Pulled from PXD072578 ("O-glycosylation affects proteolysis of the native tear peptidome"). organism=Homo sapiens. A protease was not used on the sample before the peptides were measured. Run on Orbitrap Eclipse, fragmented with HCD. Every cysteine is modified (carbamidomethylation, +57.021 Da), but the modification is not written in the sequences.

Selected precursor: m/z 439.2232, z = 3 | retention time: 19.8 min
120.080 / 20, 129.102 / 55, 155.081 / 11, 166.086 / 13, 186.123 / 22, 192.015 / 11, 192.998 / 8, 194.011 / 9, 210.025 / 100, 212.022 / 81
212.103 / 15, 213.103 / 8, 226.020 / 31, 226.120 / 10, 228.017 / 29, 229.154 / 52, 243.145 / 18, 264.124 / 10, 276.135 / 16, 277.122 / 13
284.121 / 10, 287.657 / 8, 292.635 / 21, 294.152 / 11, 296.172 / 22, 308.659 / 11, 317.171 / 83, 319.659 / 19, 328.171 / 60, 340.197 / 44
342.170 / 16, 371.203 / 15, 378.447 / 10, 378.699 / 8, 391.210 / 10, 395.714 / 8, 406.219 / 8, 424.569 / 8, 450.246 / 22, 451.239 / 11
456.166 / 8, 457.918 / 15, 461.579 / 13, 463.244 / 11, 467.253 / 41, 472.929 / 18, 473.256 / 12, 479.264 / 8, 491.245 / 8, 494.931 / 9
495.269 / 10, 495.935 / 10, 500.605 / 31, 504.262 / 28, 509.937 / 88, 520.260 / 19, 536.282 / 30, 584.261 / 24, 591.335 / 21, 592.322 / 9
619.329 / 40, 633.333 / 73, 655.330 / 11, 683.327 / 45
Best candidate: KGM(ox)HGGVPGGKQF (0.98)
Mods: oxidation on M3
Calculated mass: 1314.6503 Da
Matched intensity: 39%
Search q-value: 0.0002
Protein: Extracellular glycoprotein lacritin (LACRT, Q9GZZ8)
Protein's organism: Homo sapiens
Measured neutral mass: 1314.648 Da
Order not shown by the fragments: K1-G2, M3-G5, G10-Q12
Assignments: 317.171 [y6^2], 633.333 [y6], 683.327 [b7], 340.197 [int(PGGK)], 619.329 [b7-CH4SO], 536.282 [y5], 584.261 [b6], 186.123 [b2], 292.635 [b6^2], 120.080 [F immonium], 520.260 [b6-CH4SO], 243.145 [int(GGK)], 276.135 [y2-H2O], 342.170 [b7^2], 371.203 [int(GGKQ)], 212.103 [int(PGG)], 166.086 [y1], 277.122 [y2-NH3], 308.659 [y6-NH3^2], 655.330 [a7], 463.244 [b5-CH4SO], 264.124 [b5^2], 284.121 [b6-NH3^2], 406.219 [b4-CH4SO], 479.264 [y4]